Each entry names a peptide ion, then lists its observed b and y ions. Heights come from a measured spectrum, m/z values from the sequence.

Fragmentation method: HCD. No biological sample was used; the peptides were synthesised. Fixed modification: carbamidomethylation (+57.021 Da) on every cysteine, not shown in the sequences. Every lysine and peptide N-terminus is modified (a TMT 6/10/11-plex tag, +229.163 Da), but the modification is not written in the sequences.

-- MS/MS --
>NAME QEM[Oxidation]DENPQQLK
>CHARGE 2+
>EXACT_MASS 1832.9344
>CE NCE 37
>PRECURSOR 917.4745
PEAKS
358.229; 6201 = b1
376.276; 10000 = y1
421.768; 200 = y5++
487.271; 5498 = b2
489.360; 5698 = y2
617.418; 3799 = y3
634.307; 400 = b3
745.477; 900 = y4
749.334; 1500 = b4
842.530; 9600 = y5
878.376; 1000 = b5
956.573; 2300 = y6
992.419; 2300 = b6
1085.615; 2400 = y7
1089.472; 100 = b7
1200.642; 900 = y8
1217.531; 400 = b8
1345.589; 400 = b9
1347.678; 100 = y9
1458.673; 300 = b10
1476.720; 200 = y10

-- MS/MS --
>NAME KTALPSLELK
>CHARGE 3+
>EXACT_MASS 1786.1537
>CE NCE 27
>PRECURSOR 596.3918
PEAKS
188.642; 100 = y1++
294.218; 200 = b1++
344.742; 200 = b2++
376.276; 1400 = y1
380.260; 1899 = b3++
436.802; 10000 = b4++
458.289; 3000 = y6++
485.328; 500 = b5++
489.360; 1600 = y2
514.831; 400 = y7++
528.845; 1600 = b6++
585.387; 1700 = b7++
618.402; 1700 = y3
649.908; 2800 = b8++
706.450; 1100 = b9++
731.486; 700 = y4
759.513; 400 = b3
818.518; 600 = y5
872.597; 1400 = b4
915.571; 3601 = y6
1028.655; 200 = y7

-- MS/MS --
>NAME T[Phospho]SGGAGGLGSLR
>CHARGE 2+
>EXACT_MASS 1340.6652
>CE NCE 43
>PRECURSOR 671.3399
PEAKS
175.119; 10000 = y1
288.203; 1200 = y2
375.235; 500 = y3
411.184; 900 = b1
432.257; 900 = y4
545.341; 400 = y5
602.362; 500 = y6
612.259; 300 = b4
659.383; 1200 = y7
683.296; 100 = b5
730.421; 500 = y8
787.442; 700 = y9
797.339; 500 = b7
844.464; 1400 = y10
931.496; 1700 = y11

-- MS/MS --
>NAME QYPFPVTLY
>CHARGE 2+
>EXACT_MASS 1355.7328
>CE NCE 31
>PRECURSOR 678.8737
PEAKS
182.081; 500 = y1
295.165; 600 = y2
358.229; 500 = b1
396.213; 200 = y3
521.292; 2000 = b2
592.334; 100 = y5
618.345; 300 = b3
765.413; 10000 = b4
862.466; 100 = b5
961.534; 1899 = b6
1062.582; 1500 = b7

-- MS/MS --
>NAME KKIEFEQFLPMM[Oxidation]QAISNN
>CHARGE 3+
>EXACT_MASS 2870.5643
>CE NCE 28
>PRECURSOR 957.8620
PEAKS
133.061; 200 = y1
247.104; 700 = y2
334.136; 900 = y3
447.220; 400 = y4
518.257; 100 = y5
593.910; 200 = b4++
731.965; 200 = b6++
795.995; 600 = b7++
869.529; 2200 = b8++
926.071; 10000 = b9++
974.597; 200 = b10++
1021.444; 500 = y9
1040.118; 1200 = b11++
1113.635; 1200 = b12++
1177.665; 600 = b13++
1213.183; 1600 = b14++
1269.725; 900 = b15++
1313.241; 200 = b16++
1851.135; 100 = b9

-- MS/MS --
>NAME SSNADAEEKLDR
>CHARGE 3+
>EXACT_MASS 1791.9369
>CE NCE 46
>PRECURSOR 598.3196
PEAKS
175.119; 10000 = y1
290.146; 800 = y2
317.202; 1600 = b1
380.748; 700 = y4++
403.230; 800 = y3
404.234; 1600 = b2
445.269; 600 = y5++
518.277; 3701 = b3
545.309; 1700 = y7++
589.314; 1500 = b4
638.341; 200 = y9++
695.362; 200 = y10++
695.864; 300 = b9++
704.341; 5898 = b5
738.878; 300 = y11++
760.488; 100 = y4
775.378; 1100 = b6
809.920; 300 = b11++
889.530; 200 = y5
904.421; 1000 = b7
1033.464; 700 = b8
1089.610; 500 = y7
1204.637; 400 = y8
1275.674; 200 = y9

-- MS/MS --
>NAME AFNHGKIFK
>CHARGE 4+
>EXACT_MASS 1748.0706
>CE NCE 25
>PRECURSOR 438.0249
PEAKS
301.207; 300 = b1
350.192; 1899 = b4++
371.891; 3000 = b6+++
376.276; 2100 = y1
378.703; 1400 = b5++
396.594; 2100 = y6+++
409.585; 2000 = b7+++
448.276; 700 = b2
458.608; 300 = b8+++
497.347; 2200 = y4++
523.344; 2500 = y2
525.857; 10000 = y5++
557.332; 200 = b6++
562.319; 4299 = b3
594.387; 600 = y6++
636.428; 1300 = y3

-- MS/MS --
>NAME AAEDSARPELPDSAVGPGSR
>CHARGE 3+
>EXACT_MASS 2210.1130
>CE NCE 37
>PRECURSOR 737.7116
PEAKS
175.119; 2932 = y1
262.151; 267 = y2
301.207; 2267 = b1
319.172; 133 = y3
372.244; 1200 = b2
416.225; 1333 = y4
465.746; 5332 = b7++
471.736; 667 = y10++
473.247; 2000 = y5
501.287; 1866 = b3
514.272; 267 = b8++
528.278; 133 = y11++
572.315; 933 = y6
578.793; 3867 = b9++
616.314; 7866 = b4
635.335; 1600 = b10++
641.325; 400 = y13++
643.352; 800 = y7
683.862; 267 = b11++
703.346; 2267 = b5
719.376; 400 = y14++
730.384; 10000 = y8
741.375; 8135 = b12++
754.894; 533 = y15++
774.383; 1600 = b6
784.891; 2000 = b13++
798.410; 8936 = y16++
820.410; 3867 = b14++
845.411; 933 = y9
855.924; 2267 = y17++
869.944; 1866 = b15++
898.455; 2267 = b16++
920.445; 533 = y18++
930.484; 133 = b7
942.464; 5469 = y10
955.964; 1333 = y19++
975.492; 267 = b18++
1019.008; 1333 = b19++
1055.548; 1733 = y11
1184.591; 267 = y12
1281.643; 3733 = y13
1639.812; 133 = b14

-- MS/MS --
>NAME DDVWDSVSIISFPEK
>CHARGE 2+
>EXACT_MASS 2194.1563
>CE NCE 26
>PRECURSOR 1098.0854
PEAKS
345.197; 900 = b1
376.276; 2700 = y1
460.224; 2700 = b2
559.292; 2000 = b3
602.371; 10000 = y3
745.372; 1899 = b4
749.440; 2300 = y4
836.472; 4299 = y5
860.399; 6602 = b5
947.431; 700 = b6
949.556; 2800 = y6
1046.499; 2800 = b7
1062.640; 700 = y7
1133.531; 1000 = b8
1149.672; 2300 = y8
1246.615; 1300 = b9
1335.772; 2600 = y10
1359.699; 1700 = b10
1446.731; 700 = b11